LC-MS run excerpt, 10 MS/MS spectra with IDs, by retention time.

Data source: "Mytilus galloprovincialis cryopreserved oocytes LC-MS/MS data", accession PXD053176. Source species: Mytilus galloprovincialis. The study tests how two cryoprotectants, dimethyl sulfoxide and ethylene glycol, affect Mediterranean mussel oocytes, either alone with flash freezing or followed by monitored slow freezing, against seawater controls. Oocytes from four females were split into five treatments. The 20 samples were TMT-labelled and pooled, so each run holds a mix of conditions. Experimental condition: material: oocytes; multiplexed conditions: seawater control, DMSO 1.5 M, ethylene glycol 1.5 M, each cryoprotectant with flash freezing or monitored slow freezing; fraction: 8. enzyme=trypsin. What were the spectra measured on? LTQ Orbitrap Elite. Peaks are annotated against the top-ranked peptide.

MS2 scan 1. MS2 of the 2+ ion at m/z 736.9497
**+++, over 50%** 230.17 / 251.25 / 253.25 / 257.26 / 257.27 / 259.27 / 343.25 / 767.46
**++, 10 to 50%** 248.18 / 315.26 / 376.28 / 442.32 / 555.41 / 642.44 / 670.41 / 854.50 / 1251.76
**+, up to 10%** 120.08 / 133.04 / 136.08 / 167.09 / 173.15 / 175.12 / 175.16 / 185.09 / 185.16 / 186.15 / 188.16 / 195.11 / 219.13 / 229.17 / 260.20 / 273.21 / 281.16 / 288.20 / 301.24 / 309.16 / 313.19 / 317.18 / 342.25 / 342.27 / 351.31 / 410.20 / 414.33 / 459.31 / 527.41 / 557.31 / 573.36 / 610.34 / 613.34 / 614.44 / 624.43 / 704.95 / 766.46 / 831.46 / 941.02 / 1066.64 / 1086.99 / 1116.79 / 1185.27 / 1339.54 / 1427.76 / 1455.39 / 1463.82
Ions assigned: y1 +K(tmt) = 376.28, y5 = 831.46, b1 +(tmt)-I = 343.25, b2 +V = 442.32, b3 +I = 555.41, b4 +S = 642.44, y2-CH4SO = 459.31, y3-CH4SO = 573.36, y4-CH4SO = 670.41, y5-CH4SO = 767.46, y6-CH4SO = 854.50, y8-CH4SO = 1066.64, y8-NH3++ = 557.31, b4-H2O = 624.43, a1 = 315.26, a2 = 414.33, a3 = 527.41, a4 = 614.44, parent-CH4SO++ = 704.95, int. PPN = 309.16, intact tag = 230.17
Proposed peptide: (tmt)-IVISPPNM(ox)K(tmt)
Match confidence: 95%
Modifications: a TMT 6/10/11-plex tag on the N-terminus, oxidation on M8 and a TMT 6/10/11-plex tag on K9; Precursor error: +0.7 ppm; Order not shown by the fragments: P5-M8

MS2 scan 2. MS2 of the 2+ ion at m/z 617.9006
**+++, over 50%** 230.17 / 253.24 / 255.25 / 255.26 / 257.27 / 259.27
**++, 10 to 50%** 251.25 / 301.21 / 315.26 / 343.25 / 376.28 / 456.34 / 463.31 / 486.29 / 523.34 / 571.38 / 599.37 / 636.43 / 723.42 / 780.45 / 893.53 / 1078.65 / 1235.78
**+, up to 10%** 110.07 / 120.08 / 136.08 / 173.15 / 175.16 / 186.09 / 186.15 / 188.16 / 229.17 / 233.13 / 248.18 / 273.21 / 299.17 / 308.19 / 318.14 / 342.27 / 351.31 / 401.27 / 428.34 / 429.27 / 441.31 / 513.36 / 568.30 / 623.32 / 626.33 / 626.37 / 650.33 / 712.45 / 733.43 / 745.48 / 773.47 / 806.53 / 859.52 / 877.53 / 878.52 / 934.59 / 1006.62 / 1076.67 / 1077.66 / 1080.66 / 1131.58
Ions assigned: y1 +K(tmt) = 376.28, y2 +F = 523.34, y3 +L = 636.43, y5 +GI = 806.53, y6 +Q = 934.59, b1 +(tmt)-A = 301.21, b2 +Q = 429.27, b3 +G = 486.29, b4 +I = 599.37, b5 +L = 712.45, b6 +F = 859.52, a1 = 273.21, a2 = 401.27, a4 = 571.38, F immonium = 120.08, intact tag = 230.17
Proposed peptide: (tmt)-AQGILFK(tmt)
Match confidence: 90%
Modifications: a TMT 6/10/11-plex tag on the N-terminus and a TMT 6/10/11-plex tag on K7; Precursor error: +1.3 ppm; Order not shown by the fragments: none

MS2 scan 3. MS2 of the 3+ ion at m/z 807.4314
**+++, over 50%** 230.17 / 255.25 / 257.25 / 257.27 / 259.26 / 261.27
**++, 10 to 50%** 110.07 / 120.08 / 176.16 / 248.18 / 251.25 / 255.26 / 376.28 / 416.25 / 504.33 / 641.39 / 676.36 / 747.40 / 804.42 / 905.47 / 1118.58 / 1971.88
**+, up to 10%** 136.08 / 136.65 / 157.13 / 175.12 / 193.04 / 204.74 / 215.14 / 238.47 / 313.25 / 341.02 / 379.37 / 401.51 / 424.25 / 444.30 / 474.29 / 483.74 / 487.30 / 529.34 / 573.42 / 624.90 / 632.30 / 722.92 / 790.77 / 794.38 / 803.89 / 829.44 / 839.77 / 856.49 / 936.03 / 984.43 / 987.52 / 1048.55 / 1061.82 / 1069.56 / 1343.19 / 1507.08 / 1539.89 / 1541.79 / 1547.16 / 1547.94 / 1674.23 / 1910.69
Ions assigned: y1 +K(tmt) = 376.28, y2 +Q = 504.33, y3 +H = 641.39, y6 +GAS = 856.49, y7 +M = 987.52, b1 +(tmt)-W = 416.25, b3 +PY = 676.36, b4 +A = 747.40, b5 +G = 804.42, b6 +T = 905.47, b9 +AAA = 1118.58, y2-NH3 = 487.30, H immonium = 110.07, Y immonium = 136.08, intact tag = 230.17
Proposed peptide: (tmt)-WPYAGTAAAITTMGASHQK(tmt)
Match confidence: 99%
Modifications: a TMT 6/10/11-plex tag on the N-terminus and a TMT 6/10/11-plex tag on K19; Precursor error: -0.0 ppm; Order not shown by the fragments: P2-Y3, I10-T12, G14-S16

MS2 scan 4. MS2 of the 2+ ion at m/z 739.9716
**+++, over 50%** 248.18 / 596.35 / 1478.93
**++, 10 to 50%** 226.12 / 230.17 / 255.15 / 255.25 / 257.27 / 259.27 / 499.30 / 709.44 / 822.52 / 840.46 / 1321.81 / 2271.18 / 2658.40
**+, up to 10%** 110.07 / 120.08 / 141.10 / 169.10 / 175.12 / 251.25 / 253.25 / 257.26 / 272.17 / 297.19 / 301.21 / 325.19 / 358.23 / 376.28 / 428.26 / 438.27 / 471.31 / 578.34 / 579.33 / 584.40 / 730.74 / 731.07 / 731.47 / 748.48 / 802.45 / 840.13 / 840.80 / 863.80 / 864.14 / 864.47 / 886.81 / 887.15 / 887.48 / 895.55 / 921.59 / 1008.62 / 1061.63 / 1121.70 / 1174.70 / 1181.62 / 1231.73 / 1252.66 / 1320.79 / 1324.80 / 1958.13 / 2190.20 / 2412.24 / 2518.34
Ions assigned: y1 +K(tmt) = 376.28, y5 = 748.48, y6 +F = 895.55, y7 +I = 1008.62, b1 +(tmt)-Q = 358.23, b2 +I = 471.31, b3 +I = 584.40, b4 +F = 731.47, parent = 1478.93, F immonium = 120.08, intact tag = 230.17
Proposed peptide: (tmt)-QIIFGTTLK(tmt)
Match confidence: 90%
Modifications: a TMT 6/10/11-plex tag on the N-terminus and a TMT 6/10/11-plex tag on K9; Precursor error: +0.8 ppm; Order not shown by the fragments: G5-L8

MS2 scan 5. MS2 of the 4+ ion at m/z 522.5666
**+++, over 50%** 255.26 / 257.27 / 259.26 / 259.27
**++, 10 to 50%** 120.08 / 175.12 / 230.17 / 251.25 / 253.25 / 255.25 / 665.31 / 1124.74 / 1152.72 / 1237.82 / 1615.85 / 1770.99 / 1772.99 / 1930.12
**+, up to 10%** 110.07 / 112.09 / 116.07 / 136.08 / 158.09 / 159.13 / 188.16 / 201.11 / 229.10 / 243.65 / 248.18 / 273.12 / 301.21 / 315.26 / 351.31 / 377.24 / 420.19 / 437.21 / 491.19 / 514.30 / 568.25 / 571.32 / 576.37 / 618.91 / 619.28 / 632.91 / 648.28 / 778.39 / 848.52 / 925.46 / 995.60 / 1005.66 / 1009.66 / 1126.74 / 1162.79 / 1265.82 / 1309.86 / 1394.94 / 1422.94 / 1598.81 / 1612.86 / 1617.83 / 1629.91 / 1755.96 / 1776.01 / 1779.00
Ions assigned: y1 +R = 175.12, y3 +FD = 437.21, y4 +M = 568.25, y5 +P = 665.31, y6 +I = 778.39, y7 +F = 925.46, b1 +(tmt)-A = 301.21, b4 +FK(tmt)K(tmt) = 1162.79, b5 +F = 1309.86, b6 +I = 1422.94, y1-NH3 = 158.09, y2-NH3 = 273.12, y3-NH3 = 420.19, y5-NH3 = 648.28, a6 = 1394.94, R-NH3 immonium = 112.09, F immonium = 120.08, intact tag = 230.17
Proposed peptide: (tmt)-AFK(tmt)K(tmt)FIPMFDR
Match confidence: 99%
Modifications: a TMT 6/10/11-plex tag on the N-terminus, a TMT 6/10/11-plex tag on K3 and a TMT 6/10/11-plex tag on K4; Precursor error: +0.1 ppm; Order not shown by the fragments: F2-K4, F9-D10

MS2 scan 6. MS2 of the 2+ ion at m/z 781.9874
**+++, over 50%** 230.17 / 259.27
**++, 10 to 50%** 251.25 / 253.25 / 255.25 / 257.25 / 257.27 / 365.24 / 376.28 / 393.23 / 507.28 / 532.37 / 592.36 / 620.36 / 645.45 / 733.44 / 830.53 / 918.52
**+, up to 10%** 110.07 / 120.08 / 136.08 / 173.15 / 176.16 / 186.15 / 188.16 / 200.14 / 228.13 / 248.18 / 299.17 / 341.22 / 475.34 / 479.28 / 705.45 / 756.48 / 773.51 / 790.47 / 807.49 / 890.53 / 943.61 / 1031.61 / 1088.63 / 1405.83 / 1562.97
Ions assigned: y1 +K(tmt) = 376.28, y2 +V = 475.34, y3 +G = 532.37, y4 +L = 645.45, y5 +Q = 773.51, y6 +G = 830.53, y7 +I = 943.61, b1 +(tmt)-Y = 393.23, b2 +N = 507.28, b3 +L = 620.36, b4 +I = 733.44, b5 +G = 790.47, b6 +Q = 918.52, b7 +L = 1031.61, b8 +G = 1088.63, y5-NH3 = 756.48, a1 = 365.24, a2 = 479.28, a3 = 592.36, a4 = 705.45, a6 = 890.53, parent = 1562.97, int. IGQ = 299.17, int. NLI = 341.22, Y immonium = 136.08, intact tag = 230.17
Proposed peptide: (tmt)-YNLIGQLGVK(tmt)
Match confidence: 99%
Modifications: a TMT 6/10/11-plex tag on the N-terminus and a TMT 6/10/11-plex tag on K10; Precursor error: +0.3 ppm; Order not shown by the fragments: none

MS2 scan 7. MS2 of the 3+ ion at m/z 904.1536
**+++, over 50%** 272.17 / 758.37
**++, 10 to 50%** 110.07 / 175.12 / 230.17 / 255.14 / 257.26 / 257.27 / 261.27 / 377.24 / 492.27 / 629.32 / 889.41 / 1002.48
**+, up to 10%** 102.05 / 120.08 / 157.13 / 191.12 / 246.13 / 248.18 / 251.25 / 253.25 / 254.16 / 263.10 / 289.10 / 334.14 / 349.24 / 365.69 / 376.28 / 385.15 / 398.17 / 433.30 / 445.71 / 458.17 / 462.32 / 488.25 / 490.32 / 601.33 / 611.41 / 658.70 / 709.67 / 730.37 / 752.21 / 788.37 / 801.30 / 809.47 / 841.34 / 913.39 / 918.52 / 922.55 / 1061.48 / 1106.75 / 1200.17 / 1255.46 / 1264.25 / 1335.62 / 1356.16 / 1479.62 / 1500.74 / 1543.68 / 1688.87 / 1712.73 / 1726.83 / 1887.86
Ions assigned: y1 +K(tmt) = 376.28, y2 +G = 433.30, y5 +FTQ = 809.47, y6 +I = 922.55, b1 +(tmt)-F = 377.24, b2 +I = 490.32, b6 = 918.52, a1 = 349.24, a2 = 462.32, H immonium = 110.07, F immonium = 120.08, intact tag = 230.17
Proposed peptide: (tmt)-FIPPSFPNMDYHLIFTQGK(tmt)
Match confidence: 90%
Modifications: a TMT 6/10/11-plex tag on the N-terminus and a TMT 6/10/11-plex tag on K19; Precursor error: -0.2 ppm; Order not shown by the fragments: P3-F6, P7-L13, F15-Q17

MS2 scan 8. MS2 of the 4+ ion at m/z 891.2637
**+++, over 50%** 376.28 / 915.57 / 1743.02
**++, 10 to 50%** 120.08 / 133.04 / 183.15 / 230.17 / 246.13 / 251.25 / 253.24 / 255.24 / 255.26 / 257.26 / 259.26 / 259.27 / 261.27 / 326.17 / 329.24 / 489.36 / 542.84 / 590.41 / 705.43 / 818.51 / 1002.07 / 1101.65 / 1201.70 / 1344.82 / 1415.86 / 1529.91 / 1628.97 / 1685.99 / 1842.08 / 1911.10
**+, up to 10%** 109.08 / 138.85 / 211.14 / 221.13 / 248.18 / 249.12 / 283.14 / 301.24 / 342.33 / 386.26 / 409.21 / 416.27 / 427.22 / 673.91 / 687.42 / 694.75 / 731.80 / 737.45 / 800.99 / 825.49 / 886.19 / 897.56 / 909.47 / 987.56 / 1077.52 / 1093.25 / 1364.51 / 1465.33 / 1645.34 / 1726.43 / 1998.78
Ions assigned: y1 +K(tmt) = 376.28, y2 +I = 489.36, y3 +T = 590.41, y4 +D = 705.43, y5 +L = 818.51, y6 +P = 915.57, y9 +TGQ = 1201.70, b1 +(tmt)-V = 329.24, b2 +S = 416.27, b6++ = 542.84, b8 +FI = 1344.82, b9 +A = 1415.86, b11 +GG = 1529.91, b12 +V = 1628.97, b13 +G = 1685.99, b14 +G = 1743.02, b15 +V = 1842.08, y4-H2O = 687.42, y6-H2O = 897.56, a1 = 301.24, int. PL-CO = 183.15, int. PL = 211.14, int. FT-CO = 221.13, int. FT = 249.12, int. GQP = 283.14, int. PLD = 326.17, int. PLDT = 427.22, F immonium = 120.08, C(cam) immonium = 133.04, intact tag = 230.17
Proposed peptide: (tmt)-VSPVK(tmt)DFIAGGVGGVC(cam)LVFTGQPLDTIK(tmt)
Match confidence: 99%
Modifications: a TMT 6/10/11-plex tag on the N-terminus, a TMT 6/10/11-plex tag on K5, carbamidomethylation on C16 and a TMT 6/10/11-plex tag on K28; Precursor error: +0.2 ppm; Order not shown by the fragments: P3-D6, F7-I8, C16-F19, T20-Q22

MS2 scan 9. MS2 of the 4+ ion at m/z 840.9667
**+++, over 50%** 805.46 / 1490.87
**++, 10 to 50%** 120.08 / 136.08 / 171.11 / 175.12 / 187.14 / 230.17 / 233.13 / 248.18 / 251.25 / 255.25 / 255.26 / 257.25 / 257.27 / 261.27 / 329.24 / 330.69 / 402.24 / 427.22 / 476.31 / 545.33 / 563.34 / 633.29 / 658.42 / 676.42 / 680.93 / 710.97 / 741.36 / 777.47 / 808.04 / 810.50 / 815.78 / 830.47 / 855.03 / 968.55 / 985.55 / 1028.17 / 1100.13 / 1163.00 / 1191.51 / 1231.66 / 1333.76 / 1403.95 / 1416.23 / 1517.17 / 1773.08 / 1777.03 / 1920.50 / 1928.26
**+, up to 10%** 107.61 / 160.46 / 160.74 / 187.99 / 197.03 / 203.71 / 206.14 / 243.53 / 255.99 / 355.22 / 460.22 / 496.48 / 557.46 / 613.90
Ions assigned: y1 +R = 175.12, y11 = 1490.87, b1 +(tmt)-V = 329.24, b2 +F = 476.31, b3 +S = 563.34, b4 +I = 676.42, b5 +E = 805.46, b9 = 1231.66, b3-H2O = 545.33, b4-H2O = 658.42, b7-H2O = 985.55, a5 = 777.47, int. SIEP = 427.22, F immonium = 120.08, Y immonium = 136.08, intact tag = 230.17
Proposed peptide: (tmt)-VFSIEPTIDYFTIDPYSGLITINK(tmt)R
Match confidence: 90%
Modifications: a TMT 6/10/11-plex tag on the N-terminus and a TMT 6/10/11-plex tag on K24; Precursor error: -1.4 ppm; Order not shown by the fragments: P6-D9, Y10-D14, P15-K24

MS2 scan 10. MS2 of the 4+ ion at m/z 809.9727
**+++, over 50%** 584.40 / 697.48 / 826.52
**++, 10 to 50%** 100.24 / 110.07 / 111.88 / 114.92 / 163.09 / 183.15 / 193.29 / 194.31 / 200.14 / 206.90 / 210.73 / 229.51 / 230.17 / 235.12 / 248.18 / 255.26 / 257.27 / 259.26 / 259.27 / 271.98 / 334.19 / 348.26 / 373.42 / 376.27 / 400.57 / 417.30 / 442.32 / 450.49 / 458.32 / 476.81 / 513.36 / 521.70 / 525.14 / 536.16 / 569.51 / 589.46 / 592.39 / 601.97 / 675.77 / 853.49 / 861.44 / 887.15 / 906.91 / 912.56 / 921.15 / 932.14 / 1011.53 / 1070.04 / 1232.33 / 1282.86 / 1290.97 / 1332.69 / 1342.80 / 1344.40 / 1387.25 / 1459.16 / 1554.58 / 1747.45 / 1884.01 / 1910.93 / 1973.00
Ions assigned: y1 +K(tmt) = 376.27, y6 = 853.49, b2 +(tmt)-IV = 442.32, b3 +A = 513.36, b4 +A = 584.40, b5 +I = 697.48, b6 +E = 826.52, int. PHV = 334.19, H immonium = 110.07, intact tag = 230.17
Proposed peptide: (tmt)-IVAAIEPLLDSNPVYLPHVLASATFK(tmt)
Match confidence: 90%
Modifications: a TMT 6/10/11-plex tag on the N-terminus and a TMT 6/10/11-plex tag on K26; Precursor error: -0.3 ppm; Order not shown by the fragments: I1-V2, P7-L20, A21-F25